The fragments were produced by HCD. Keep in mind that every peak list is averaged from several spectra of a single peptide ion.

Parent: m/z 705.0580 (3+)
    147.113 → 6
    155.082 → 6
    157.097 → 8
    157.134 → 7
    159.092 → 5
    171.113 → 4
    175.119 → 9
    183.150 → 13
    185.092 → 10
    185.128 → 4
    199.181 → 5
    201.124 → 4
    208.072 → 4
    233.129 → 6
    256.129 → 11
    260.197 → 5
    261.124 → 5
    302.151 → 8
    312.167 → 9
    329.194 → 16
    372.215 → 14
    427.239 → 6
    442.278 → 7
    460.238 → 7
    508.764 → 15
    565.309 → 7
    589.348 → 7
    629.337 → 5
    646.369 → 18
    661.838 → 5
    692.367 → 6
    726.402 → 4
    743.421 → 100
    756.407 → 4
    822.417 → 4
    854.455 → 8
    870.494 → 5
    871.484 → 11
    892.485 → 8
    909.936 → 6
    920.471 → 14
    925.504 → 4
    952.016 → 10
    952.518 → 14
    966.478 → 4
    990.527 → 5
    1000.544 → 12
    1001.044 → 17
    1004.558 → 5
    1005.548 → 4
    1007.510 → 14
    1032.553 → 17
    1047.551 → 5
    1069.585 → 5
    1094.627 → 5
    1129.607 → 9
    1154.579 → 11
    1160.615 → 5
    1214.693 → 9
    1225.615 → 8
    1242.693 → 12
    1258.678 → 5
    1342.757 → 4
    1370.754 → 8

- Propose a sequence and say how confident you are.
  IPYYRPLEPLQPGFLPGR - 99%

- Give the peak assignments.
  175.119  y1
329.194  y3
442.278  y4
589.348  y5
646.369  y6
743.421  y7
372.215  y7^2
871.484  y8
952.016  y16^2
1000.544  y17^2
1032.553  b8
1129.607  b9
565.309  b9^2
1242.693  b10
1370.754  b11
312.167  y3-NH3
629.337  y6-NH3
726.402  y7-NH3
854.455  y8-NH3
183.150  a2
1004.558  a8
1214.693  a10
1342.757  a11
155.082  int(PG)
233.129  int(PY-CO)
261.124  int(PY)
302.151  int(PGF)
952.518  y16^2 iso1
1001.044  y17^2 iso1
1005.548  a8 iso1

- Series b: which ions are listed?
  b8, b9, b10 and b11.